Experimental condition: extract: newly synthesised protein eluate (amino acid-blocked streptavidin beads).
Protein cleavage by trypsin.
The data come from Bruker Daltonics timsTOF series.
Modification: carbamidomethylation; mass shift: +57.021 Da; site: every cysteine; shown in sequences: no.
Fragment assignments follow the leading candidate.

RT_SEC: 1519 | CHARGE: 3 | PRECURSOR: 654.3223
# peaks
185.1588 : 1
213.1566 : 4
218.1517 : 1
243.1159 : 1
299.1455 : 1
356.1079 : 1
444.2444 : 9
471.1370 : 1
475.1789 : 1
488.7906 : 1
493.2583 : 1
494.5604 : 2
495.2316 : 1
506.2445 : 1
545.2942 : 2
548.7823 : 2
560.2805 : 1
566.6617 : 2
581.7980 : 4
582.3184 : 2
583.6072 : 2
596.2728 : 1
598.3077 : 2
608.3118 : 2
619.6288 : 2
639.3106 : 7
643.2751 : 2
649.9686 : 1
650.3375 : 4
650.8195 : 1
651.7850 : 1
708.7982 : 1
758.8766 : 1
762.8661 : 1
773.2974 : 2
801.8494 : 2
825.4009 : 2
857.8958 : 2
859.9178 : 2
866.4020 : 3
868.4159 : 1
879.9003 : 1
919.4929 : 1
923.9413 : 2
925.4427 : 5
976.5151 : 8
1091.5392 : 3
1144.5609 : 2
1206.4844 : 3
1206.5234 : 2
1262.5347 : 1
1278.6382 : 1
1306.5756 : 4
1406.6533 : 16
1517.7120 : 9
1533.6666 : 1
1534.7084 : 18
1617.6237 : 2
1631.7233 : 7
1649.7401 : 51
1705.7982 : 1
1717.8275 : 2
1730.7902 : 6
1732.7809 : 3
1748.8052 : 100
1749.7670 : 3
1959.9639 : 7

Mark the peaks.
y(2) = 218.1517, y(4) = 444.2444, y(5) = 545.2942, y(8) = 919.4929, y(9) = 976.5151, y(10) = 1091.5392, y(11)++ = 581.7980, y(12)++ = 639.3106, y(13) = 1406.6533, y(14) = 1534.7084, y(15) = 1649.7401, y(16) = 1748.8052, y(16)+++ = 583.6072, b(2) = 213.1566, b(14) = 1517.7120, y(6)-H2O = 598.3077, y(11)-H2O = 1144.5609, y(15)-H2O = 1631.7233, y(16)-H2O = 1730.7902, y(16)-NH3++ = 866.4020

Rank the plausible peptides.
1. LVVDQEDADGRFATPEAK (prob. 0.99)